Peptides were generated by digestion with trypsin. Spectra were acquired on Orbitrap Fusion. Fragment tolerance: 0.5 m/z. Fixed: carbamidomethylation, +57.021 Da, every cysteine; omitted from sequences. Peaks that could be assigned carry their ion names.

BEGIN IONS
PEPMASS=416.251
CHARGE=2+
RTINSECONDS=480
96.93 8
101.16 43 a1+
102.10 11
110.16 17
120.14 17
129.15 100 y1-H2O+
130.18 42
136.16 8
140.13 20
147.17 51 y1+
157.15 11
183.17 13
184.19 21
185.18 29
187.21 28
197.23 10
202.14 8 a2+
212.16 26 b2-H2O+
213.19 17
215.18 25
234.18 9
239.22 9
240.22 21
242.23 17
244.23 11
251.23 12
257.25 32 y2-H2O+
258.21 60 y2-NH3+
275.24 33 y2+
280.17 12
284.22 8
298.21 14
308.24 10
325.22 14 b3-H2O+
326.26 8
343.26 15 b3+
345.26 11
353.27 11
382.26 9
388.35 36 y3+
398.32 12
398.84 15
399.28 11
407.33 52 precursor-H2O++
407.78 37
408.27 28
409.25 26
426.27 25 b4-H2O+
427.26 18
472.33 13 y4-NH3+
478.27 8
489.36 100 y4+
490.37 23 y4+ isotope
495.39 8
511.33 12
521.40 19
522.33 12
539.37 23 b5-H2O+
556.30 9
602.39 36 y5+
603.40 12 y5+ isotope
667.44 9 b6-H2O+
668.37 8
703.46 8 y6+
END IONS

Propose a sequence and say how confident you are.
{"QTITLQK": 0.99}